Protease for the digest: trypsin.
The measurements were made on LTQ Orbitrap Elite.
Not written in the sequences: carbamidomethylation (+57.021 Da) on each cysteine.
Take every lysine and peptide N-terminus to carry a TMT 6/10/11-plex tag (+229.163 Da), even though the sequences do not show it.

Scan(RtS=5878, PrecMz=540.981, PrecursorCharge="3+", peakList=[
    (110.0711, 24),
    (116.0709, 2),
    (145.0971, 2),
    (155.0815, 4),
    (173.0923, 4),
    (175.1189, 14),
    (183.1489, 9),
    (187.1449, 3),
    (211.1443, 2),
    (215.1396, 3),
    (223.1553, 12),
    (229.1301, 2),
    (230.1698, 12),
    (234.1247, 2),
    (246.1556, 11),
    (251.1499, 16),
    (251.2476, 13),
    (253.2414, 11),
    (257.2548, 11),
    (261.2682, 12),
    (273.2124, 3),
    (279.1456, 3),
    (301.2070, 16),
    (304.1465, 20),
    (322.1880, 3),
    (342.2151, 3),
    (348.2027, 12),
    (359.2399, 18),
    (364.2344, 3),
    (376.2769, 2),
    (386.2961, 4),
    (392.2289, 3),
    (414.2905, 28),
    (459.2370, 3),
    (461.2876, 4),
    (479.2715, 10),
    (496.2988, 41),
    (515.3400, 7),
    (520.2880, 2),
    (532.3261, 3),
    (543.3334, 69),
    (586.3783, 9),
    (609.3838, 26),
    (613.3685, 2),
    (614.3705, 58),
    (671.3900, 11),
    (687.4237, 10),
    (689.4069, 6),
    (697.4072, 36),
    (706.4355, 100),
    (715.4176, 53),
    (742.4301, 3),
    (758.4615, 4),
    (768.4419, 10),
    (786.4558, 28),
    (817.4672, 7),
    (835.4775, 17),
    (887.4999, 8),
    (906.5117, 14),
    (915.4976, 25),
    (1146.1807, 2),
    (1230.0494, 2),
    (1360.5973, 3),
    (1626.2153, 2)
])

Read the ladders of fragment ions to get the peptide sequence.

The neutral mass is 1619.921 Da for the 3+ precursor at m/z 540.981.

y ladder, starting at 19.018 for water plus a proton, read from the C-terminus:
y1 175.1189: +156.1011 = R
y2 246.1556: +71.0367 = A
y3 359.2399: +113.0843 = L/I
y4 496.2988: +137.0589 = H
y5 609.3838: +113.0850 = L/I
y6 706.4355: +97.0517 = P
y7 835.4775: +129.0420 = E
y8 906.5117: +71.0342 = A
From the last y ion to the whole peptide (MH+): 714.42 = residues left unassigned

The b ions, taken from the N-terminus, build up from a proton (1.007):
b1 301.2070: +300.1997 = A with the terminal +229.16
b2 414.2905: +113.0835 = L/I
b3 543.3334: +129.0429 = E
b4 614.3705: +71.0371 = A
b5 715.4176: +101.0471 = T
b6 786.4558: +71.0382 = A
b7 915.4976: +129.0418 = E

The match is ALEATAEPLHIAR (calculated mass 1619.920 Da). The steps do not tell L from I, so the letters chosen there are not shown by the ladders.

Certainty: 99%
Peaks accounted for: 175.1189 y1 | 246.1556 y2 | 359.2399 y3 | 496.2988 y4 | 609.3838 y5 | 706.4355 y6 | 835.4775 y7 | 906.5117 y8 | 301.2070 b1 | 414.2905 b2 | 543.3334 b3 | 614.3705 b4 | 715.4176 b5 | 786.4558 b6 | 915.4976 b7 | 229.1301 y2-NH3 | 342.2151 y3-NH3 | 479.2715 y4-NH3 | 689.4069 y6-NH3 | 817.4672 y7-H2O | 697.4072 b5-H2O | 768.4419 b6-H2O | 273.2124 a1 | 386.2961 a2 | 515.3400 a3 | 586.3783 a4 | 687.4237 a5 | 758.4615 a6 | 887.4999 a7 | 145.0971 int. AT-CO | 155.0815 int. AT-H2O | 173.0923 int. AT | 183.1489 int. PL-CO | 211.1443 int. PL | 223.1553 int. LH-CO | 251.1499 int. LH | 322.1880 int. HIA | 348.2027 int. PLH | 364.2344 int. LHI | 461.2876 int. PLHI | 532.3261 int. PLHIA | 110.0711 immonium H | 230.1698 cleaved tag